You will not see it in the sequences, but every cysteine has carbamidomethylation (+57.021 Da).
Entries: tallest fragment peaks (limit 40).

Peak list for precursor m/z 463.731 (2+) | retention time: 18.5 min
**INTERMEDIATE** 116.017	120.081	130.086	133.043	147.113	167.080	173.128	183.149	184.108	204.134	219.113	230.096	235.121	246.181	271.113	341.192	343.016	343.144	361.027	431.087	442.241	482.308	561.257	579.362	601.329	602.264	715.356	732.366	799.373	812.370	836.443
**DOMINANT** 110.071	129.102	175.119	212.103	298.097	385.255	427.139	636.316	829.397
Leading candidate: PNLCTHGK
Certainty: almost certain
Chemical formula: C38H63N13O12S; Calculated mass: 925.4440 Da; Explained intensity: 38%; Bond coverage: 6 of 7; Protein match: Fibrillin-1 (FBN1, P98133); Position in protein: 1036-1043; Taxon: Bos taurus; Stretches of unproven order: L3-C4
Ions assigned: 110.071 = immonium H, 129.102 = y1-H2O, 130.086 = y1-NH3, 133.043 = immonium C(cam), 147.113 = y1, 184.108 = a2, 204.134 = y2, 212.103 = b2, 341.192 = y3, 442.241 = y4, 715.356 = y6, 812.370 = y7-NH3, 829.397 = y7

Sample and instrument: Sample source (organism): Bos taurus. The sample: strain: Holstein; material: rumen epithelium. Proteins were digested with trypsin. Acquisition details: instrument Q Exactive HF, fragmentation HCD.